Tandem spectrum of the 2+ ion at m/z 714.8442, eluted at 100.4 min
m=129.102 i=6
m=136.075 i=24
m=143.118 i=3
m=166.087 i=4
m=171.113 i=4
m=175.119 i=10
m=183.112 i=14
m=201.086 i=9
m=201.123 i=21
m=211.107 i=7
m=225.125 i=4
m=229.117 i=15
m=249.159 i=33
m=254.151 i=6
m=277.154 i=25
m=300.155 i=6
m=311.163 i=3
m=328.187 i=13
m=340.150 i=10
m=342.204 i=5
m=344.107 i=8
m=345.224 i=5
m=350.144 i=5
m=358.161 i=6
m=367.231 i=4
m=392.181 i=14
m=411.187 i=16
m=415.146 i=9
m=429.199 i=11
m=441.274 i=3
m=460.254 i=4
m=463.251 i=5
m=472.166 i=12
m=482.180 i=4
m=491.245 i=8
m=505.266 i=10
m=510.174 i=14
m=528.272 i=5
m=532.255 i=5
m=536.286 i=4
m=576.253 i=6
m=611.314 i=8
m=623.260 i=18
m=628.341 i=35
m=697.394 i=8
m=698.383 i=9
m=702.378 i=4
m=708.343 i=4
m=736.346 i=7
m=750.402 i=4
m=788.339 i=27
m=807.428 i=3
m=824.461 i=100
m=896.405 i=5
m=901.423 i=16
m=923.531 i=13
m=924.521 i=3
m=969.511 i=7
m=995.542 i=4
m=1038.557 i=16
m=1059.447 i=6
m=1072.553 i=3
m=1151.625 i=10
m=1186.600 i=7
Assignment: EVEAVIPDHC[+57.0215]IF (secure, 99%)
PTMs: carbamidomethylation on C10; Molecular formula: C64H97N15O20S; Mass error: -1.2 ppm; Share of listed intensity explained: 27%; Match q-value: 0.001; Specificity: one end was not made by the enzyme; Order not shown by the fragments: E1-V2, P7-D8, H9-I11
Peak annotations:
y1 +F: 166.087
y4 +HC[+57.0215]I: 576.253
y6 +PD: 788.339
y7 +I: 901.423
b2 +EV: 229.117
b3 +E: 358.161
b4 +A: 429.199
b5 +V: 528.272
b2-H2O: 211.107
b3-H2O: 340.150
b4-H2O: 411.187
a2: 201.123
int. VEA: 300.155
int. PDH: 350.144
int. PDHC[+57.0215]: 510.174
int. PDHC[+57.0215]I: 623.260

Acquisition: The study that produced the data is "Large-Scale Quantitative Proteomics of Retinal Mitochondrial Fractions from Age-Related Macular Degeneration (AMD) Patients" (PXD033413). The sample is from Homo sapiens. Recorded for this sample: material: retinal pigment epithelium, organelle-enriched fraction; clinical group: early AMD (Minnesota Grading System stage 2). Cleavage enzyme: trypsin. The mass spectrometer was Orbitrap Fusion Lumos.